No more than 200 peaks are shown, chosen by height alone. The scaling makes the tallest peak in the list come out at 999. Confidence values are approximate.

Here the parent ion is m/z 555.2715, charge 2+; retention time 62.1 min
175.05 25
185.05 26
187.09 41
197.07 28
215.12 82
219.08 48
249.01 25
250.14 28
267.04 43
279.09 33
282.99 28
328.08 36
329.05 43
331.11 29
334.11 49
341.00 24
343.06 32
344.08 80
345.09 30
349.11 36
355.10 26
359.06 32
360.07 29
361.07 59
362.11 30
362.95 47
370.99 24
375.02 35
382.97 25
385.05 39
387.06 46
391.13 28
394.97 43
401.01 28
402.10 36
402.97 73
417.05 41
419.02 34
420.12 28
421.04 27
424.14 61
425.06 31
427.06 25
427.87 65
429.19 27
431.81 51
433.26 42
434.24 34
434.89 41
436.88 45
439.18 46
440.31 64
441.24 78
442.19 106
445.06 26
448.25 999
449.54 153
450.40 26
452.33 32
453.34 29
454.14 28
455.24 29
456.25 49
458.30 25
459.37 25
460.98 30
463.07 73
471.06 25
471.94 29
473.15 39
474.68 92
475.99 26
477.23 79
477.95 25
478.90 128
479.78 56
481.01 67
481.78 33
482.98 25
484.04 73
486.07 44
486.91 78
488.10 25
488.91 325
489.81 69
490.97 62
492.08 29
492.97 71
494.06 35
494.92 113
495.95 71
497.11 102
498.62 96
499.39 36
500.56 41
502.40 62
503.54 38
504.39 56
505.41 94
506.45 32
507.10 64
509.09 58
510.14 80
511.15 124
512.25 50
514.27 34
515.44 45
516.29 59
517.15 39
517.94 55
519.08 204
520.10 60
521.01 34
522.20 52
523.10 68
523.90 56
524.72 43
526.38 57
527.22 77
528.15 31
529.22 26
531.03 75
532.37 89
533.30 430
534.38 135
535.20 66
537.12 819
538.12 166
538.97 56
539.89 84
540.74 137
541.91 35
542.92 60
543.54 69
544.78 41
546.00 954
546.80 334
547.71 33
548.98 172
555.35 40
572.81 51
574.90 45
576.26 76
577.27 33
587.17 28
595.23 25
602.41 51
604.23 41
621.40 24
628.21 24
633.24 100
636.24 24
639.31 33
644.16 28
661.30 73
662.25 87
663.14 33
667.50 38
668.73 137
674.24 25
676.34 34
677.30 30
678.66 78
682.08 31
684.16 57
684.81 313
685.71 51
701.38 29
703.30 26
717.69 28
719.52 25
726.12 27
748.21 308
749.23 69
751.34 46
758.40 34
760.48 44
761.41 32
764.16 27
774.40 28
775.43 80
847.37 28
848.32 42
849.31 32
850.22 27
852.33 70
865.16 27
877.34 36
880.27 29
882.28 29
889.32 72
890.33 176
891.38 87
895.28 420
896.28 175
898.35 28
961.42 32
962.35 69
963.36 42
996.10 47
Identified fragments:
y1	175.05
y3	448.25
y5	633.24
y6	748.21
y7	895.28
y8++	498.62
b2	215.12
b4	477.23
b6	662.25
b7	848.32
p-H2O++	546.00
b6 13C	663.14
y6 13C	749.23
y7 13C	896.28
Proposed peptide: LTFN[Deamidated]GQWSR (99%)
Elemental formula: C50H72N14O15
Error: -1.5 ppm
Share of listed intensity explained: 23%
Backbone bonds with an ion: 7 of 8
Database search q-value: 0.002
Source protein: Replicative DNA helicase DnaB (dnaB, Q8X5V3)
Location: 451-459
Taxon: Escherichia coli
Neutral mass: 1108.528 Da

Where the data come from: The biological material was derived from Escherichia coli. Sample details: method: C18 nanoLC, Orbitrap Fusion Lumos, positive mode, DDA CID. Digestion: trypsin. Fragmentation used: CID. Fragment m/z values are accurate only to about 0.5.